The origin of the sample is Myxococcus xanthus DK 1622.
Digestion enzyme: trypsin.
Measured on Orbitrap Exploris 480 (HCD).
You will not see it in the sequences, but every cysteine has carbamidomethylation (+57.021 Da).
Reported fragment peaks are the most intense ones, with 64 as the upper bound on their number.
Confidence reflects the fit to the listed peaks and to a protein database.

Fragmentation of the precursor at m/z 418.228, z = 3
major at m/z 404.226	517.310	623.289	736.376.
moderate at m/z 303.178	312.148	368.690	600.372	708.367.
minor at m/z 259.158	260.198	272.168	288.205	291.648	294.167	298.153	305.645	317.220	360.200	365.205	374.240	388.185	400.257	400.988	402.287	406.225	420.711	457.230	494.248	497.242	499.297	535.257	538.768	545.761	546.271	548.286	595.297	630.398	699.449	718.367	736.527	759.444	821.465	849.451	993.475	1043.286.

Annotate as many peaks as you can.
303.178: y3 +AGR, 404.226: y4 +T, 517.310: y5 +I, 259.158: y5++, 630.398: y6 +L, 759.444: y7 +E, 294.167: b2 +RH, 365.205: b3 +A, 494.248: b4 +E, 623.289: b5 +E, 312.148: b5++, 736.376: b6 +L, 368.690: b6++, 849.451: b7 +I, 499.297: y5-H2O, 718.367: b6-H2O, 595.297: a5, 821.465: a7

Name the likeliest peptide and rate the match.
RHAEELITAGR 90%

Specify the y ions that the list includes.
y3, y4, y5, y6 and y7.

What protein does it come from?
Pseudouridine synthase (rluB, Q1D5Q2), residues 19 to 29.

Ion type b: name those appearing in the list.
b2, b3, b4, b5, b6 and b7.